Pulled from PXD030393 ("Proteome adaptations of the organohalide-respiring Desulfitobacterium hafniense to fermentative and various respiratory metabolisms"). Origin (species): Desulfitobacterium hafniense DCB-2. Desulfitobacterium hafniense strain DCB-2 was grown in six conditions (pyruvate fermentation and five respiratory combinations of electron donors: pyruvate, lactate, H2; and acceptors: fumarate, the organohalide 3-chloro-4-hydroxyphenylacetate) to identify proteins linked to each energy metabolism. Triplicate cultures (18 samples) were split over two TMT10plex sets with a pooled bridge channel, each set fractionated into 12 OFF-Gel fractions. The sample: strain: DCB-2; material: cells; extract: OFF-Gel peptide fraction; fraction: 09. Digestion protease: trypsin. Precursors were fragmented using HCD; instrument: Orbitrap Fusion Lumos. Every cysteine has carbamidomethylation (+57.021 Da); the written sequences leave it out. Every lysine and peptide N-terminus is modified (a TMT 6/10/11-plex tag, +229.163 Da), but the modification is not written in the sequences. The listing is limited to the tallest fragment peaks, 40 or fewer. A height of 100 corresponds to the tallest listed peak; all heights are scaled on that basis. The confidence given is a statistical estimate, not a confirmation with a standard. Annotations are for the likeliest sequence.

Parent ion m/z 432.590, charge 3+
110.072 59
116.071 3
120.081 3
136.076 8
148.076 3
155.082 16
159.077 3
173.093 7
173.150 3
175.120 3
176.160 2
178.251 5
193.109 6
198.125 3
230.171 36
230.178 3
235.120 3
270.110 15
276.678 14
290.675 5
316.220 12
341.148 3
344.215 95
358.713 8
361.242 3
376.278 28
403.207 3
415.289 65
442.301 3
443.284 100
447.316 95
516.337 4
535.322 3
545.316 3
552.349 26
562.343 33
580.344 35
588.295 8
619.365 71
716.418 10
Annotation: 376.278 -> y1 | 447.316 -> y2 | 562.343 -> y3 | 619.365 -> y4 | 716.418 -> y5 | 358.713 -> y5^2 | 344.215 -> b1 | 443.284 -> b2 | 580.344 -> b3 | 290.675 -> b3^2 | 545.316 -> y3-NH3 | 316.220 -> a1 | 415.289 -> a2 | 552.349 -> a3 | 155.082 -> PG internal | 235.120 -> HP internal | 270.110 -> PGN(deam) internal | 341.148 -> PGN(deam)A internal | 110.072 -> immonium H | 230.171 -> whole tag
Peptide: NVHPGN(deam)AK - 0.99
Modifications: deamidation on N6
Explained intensity: 89%
Bond coverage: 7 of 7
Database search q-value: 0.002
Protein: Peptidase T (pepT, B8G1J0)
Observed mass: 1294.748 Da